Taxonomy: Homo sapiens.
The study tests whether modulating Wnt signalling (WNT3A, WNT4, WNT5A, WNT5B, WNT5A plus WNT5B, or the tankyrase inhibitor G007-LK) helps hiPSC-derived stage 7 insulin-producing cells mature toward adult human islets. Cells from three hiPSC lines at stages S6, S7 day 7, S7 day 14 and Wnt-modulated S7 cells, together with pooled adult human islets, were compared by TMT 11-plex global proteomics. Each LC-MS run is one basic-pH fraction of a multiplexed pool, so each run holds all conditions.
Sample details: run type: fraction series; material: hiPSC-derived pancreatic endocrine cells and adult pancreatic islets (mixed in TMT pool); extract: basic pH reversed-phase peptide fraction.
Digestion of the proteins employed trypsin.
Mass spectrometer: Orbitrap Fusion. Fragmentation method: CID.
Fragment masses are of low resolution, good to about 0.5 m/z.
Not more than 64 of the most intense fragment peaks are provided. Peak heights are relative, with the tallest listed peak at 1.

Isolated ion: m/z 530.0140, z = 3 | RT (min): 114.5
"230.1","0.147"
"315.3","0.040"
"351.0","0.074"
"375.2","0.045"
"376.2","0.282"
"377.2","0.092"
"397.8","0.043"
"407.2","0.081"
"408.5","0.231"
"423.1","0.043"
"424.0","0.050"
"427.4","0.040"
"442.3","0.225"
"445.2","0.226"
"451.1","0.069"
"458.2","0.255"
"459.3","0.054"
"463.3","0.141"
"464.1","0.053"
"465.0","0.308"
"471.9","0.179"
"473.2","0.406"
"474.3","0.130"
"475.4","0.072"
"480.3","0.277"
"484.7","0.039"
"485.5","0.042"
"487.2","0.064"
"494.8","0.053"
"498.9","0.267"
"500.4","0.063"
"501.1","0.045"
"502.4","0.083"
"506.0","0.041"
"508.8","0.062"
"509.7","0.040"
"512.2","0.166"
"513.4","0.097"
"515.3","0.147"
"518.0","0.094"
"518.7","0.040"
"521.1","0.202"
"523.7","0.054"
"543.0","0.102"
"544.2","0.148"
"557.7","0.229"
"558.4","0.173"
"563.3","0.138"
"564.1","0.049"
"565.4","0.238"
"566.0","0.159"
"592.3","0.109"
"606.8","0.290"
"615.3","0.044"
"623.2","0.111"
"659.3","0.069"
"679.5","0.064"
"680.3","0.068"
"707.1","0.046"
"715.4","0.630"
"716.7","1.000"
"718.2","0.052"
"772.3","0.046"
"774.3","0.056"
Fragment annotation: y1 +K(tmt) 376.2, y2 +P 473.2, y3 +W 659.3, y4 +I 772.3, y5^2+ +K(tmt) 565.4, y6^2+ +D 623.2, b2 +(tmt)-LD 458.2, b3^2+ +K(tmt) 408.5, b4^2+ +I 465.0, b5^2+ +W 557.7, b6^2+ +P 606.8, y1 13C 377.2, b2 13C 459.3, y2 13C 474.3
Peptide matches:
- (tmt)-LDK(tmt)IWPK(tmt) via the M+1 peak	very likely
PTMs: a TMT 6/10/11-plex tag on the N-terminus, a TMT 6/10/11-plex tag on K3 and a TMT 6/10/11-plex tag on K7; Molecular formula: C68[13C]12H130N13[15N]3O16; Bonds covered: 6 of 6; Precursor neutral mass: 1587.020 Da (M+1 peak)